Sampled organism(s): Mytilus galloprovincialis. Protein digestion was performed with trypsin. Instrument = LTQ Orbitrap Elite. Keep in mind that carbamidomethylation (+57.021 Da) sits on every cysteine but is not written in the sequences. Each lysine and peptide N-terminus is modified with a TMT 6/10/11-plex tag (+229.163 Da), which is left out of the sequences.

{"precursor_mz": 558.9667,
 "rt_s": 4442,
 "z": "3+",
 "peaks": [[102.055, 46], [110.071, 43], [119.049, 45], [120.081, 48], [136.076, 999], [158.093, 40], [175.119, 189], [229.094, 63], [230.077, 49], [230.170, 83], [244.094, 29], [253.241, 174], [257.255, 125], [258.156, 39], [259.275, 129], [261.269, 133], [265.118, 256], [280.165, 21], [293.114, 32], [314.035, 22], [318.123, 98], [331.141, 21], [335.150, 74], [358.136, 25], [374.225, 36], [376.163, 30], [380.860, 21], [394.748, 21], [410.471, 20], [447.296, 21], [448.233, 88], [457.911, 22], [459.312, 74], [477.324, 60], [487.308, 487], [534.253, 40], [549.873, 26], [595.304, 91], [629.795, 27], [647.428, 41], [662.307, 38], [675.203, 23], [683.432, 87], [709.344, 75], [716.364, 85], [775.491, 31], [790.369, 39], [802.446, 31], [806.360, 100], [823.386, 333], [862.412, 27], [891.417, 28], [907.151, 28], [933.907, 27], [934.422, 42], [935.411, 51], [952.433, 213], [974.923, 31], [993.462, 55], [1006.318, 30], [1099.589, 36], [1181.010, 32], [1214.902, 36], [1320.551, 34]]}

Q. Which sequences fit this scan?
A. SGLPVTTQQEETR
Confidence in the match: secure
Lower-ranked matches: none

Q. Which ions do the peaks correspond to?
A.
102.055 imm(E)
158.093 y1-NH3+
175.119 y1+
230.170 tag ion
258.156 y2-H2O+
374.225 b2+
459.312 a3+
487.308 b3+
534.253 y4+
662.307 y5+
683.432 b5+
790.369 y6+
891.417 y7+

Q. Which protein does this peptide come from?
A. calcium/calmodulin-dependent protein kinase (MGAL_10B033051, A0A8B6CT41), residues 455 to 467.

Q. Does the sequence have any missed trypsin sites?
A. The peptide contains none.

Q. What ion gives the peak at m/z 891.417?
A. Peak m/z 891.417 -> y7+: the last 7 residues (TQQEETR), charge 1+.